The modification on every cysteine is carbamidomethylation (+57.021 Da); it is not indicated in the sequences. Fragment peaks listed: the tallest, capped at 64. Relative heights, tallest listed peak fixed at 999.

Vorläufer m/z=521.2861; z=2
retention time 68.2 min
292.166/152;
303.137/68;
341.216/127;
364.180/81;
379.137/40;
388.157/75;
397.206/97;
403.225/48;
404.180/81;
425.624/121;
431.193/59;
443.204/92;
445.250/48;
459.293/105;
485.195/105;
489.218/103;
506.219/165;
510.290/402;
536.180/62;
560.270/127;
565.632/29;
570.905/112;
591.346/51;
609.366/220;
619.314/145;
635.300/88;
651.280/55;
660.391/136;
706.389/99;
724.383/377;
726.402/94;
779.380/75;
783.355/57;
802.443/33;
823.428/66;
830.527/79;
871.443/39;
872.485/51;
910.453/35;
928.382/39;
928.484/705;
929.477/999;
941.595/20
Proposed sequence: IGFDVSLYK
Estimated probability: 99%
Alternative assignments: none
Precursor mass error: +3.3 ppm; Intensity explained: 39%; Bond coverage: 6 of 8; Source protein: SusC-like TonB-dependent receptor (Fjoh_0403, A5FMY7); Organism: Flavobacterium johnsoniae; Observed mass: 1040.558 Da
Peak labels:
m/z 928.48: y8
m/z 510.29: y4
m/z 724.38: y6
m/z 609.37: y5
m/z 292.17: y2-H2O
m/z 619.31: b6
m/z 706.39: y6-H2O
m/z 591.35: y5-H2O
m/z 871.44: y7
m/z 910.45: y8-H2O

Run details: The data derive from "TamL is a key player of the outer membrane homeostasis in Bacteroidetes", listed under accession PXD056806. Biological source: Flavobacterium johnsoniae. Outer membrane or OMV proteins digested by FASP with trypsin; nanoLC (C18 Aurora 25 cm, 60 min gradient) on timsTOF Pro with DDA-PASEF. Proteolysis: trypsin. Data acquired on timsTOF Pro.